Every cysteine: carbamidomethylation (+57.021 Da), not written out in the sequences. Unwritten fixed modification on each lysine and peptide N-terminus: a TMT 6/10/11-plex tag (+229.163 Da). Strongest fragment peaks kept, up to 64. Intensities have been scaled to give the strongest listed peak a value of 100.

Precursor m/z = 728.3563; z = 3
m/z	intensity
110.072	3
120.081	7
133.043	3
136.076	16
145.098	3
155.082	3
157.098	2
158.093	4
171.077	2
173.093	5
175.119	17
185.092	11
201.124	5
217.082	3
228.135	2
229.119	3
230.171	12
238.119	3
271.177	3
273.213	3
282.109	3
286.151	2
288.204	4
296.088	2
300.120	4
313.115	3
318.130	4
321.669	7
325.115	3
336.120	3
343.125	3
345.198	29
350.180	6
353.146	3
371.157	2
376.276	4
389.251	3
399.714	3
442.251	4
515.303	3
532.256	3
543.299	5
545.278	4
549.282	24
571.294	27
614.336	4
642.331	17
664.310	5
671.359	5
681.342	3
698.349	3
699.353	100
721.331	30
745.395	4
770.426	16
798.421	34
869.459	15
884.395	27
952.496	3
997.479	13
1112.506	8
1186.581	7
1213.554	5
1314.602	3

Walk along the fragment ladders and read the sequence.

The precursor is at m/z 728.3563, its charge is 3+, and its neutral mass is 2182.047 Da.

y ions read from the C-terminal end; the starting point is water plus a proton (19.018):
y1 175.119: +156.101 = R
y2 288.204: +113.085 = L/I
y3 389.251: +101.047 = T
y4 549.282: +160.031 = C(+57.02)
y5 664.310: +115.028 = maybe D
y6 721.331: +57.021 = G
y7 884.395: +163.064 = Y
y8 997.479: +113.084 = L/I
y9 1112.506: +115.027 = D
y10 1213.554: +101.048 = T
y11 1314.602: +101.048 = T
From the last y ion up to MH+: 868.45 = a gap of unknown composition

With a proton (1.007) as the starting point, the b ladder from the N-terminus reads:
b1 345.198: +344.191 = maybe D, after taking off the terminal +229.16
b2 442.251: +97.053 = P
b3 571.294: +129.043 = E
b4 642.331: +71.037 = A
b5 699.353: +57.022 = G
b6 798.421: +99.068 = V
b7 869.459: +71.038 = A
b ion 1186.581: +317.122 = a gap, perhaps M + W

Putting the steps together: [344.191]PEAGVATTDLYG[115.028]CTLR. This is not a full sequence. Read L as L or I.

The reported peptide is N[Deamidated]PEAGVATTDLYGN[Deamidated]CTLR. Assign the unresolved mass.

The gap of 344.191 is [TMT6plex]-N[Deamidated], calculated 344.190.
The gap of 115.028 is N[Deamidated], calculated 115.027.
Whole peptide: calculated 2182.042 Da, measured 2182.047.

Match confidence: 0.99
Peaks accounted for: immonium C(cam) at 133.043, immonium Y at 136.076, AT-CO internal at 145.098, AT-H2O internal at 155.082, GV internal at 157.098, y1-NH3 at 158.093, AT internal at 173.093, y1 at 175.119, DL-CO internal at 201.124, TD internal at 217.082, AGV internal at 228.135, DL internal at 229.119, intact tag at 230.171, y2-NH3 at 271.177, y2 at 288.204, TTD-H2O internal at 300.120, TTD internal at 318.130, YGN[Deamidated] internal at 336.120, b1 at 345.198, y3 at 389.251, b2 at 442.251, y4-NH3 at 532.256, a3 at 543.299, y4 at 549.282, b3 at 571.294, a4 at 614.336, b4 at 642.331, y5 at 664.310, a5 at 671.359, b5-H2O at 681.342, b5 at 699.353, y6 at 721.331, a6 at 770.426, b6 at 798.421, b7 at 869.459, y7 at 884.395, b8-H2O at 952.496, y8 at 997.479, y9 at 1112.506, b10 at 1186.581, y10 at 1213.554, y11 at 1314.602